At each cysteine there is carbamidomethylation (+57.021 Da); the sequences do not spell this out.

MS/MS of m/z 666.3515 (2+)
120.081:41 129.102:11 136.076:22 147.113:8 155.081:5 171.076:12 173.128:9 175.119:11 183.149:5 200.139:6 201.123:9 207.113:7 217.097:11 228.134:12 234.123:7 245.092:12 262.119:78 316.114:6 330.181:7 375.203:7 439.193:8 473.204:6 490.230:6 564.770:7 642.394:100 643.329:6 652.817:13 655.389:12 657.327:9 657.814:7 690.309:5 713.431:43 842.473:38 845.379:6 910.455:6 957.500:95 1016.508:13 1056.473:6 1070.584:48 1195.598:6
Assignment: FNIDEAPGTVLR, probability 99%
PTMs: none
Monoisotopic mass: 1330.6881 Da
Cleavages seen: 6 of 11
Species: Homo sapiens
Observed mass: 1330.688 Da
Residues whose order the peaks leave open: F1-N2, P7-L11
Peaks accounted for:
immonium F	120.08
int. PG	155.08
int. TV-CO	173.13
y1	175.12
int. NI-CO	200.14
int. TV	201.12
int. NI	228.13
a2	234.12
b2-NH3	245.09
b2	262.12
int. DEA	316.11
b3	375.20
b4-NH3	473.20
b4	490.23
y6	642.39
b6	690.31
y7	713.43
y8	842.47
y9	957.50
y10	1070.58

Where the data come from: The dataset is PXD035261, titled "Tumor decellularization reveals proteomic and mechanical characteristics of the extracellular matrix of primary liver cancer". The sample derives from Homo sapiens. Protease used: trypsin. Instrument: Orbitrap Fusion Lumos; fragmentation: HCD.